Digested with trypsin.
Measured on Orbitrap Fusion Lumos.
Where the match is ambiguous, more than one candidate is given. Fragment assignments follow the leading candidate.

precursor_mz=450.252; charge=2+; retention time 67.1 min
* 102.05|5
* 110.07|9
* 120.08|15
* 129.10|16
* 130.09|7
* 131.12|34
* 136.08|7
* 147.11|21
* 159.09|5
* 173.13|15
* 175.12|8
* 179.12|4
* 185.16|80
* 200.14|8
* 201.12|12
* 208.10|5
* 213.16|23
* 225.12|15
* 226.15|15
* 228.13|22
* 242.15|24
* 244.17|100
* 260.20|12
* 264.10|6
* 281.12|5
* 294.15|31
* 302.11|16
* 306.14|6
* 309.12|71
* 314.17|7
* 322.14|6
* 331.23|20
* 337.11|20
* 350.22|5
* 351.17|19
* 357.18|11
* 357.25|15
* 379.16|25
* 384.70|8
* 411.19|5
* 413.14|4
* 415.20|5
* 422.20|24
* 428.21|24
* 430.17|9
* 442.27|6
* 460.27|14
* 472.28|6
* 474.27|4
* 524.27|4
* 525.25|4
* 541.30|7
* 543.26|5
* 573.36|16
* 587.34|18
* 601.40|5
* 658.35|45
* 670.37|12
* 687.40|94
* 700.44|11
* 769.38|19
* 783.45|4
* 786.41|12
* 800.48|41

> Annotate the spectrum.
129.10 = y(1)-18; 130.09 = y(1)-17; 147.11 = y(1); 159.09 = immonium W; 225.12 = b(2)-17; 226.15 = y(2)-18; 242.15 = b(2); 244.17 = y(2); 357.25 = y(3); 384.70 = y(6)-18(2+); 430.17 = internal-QWD; 472.28 = y(4); 543.26 = b(4); 658.35 = y(5); 769.38 = y(6)-17; 786.41 = y(6)

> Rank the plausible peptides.
LQWDIPK (prob. 0.99)

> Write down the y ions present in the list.
y1, y2, y3, y4, y5 and y6.

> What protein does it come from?
Carnitine O-palmitoyltransferase 1, muscle isoform (CPT1B, Q92523), residues 518 to 524.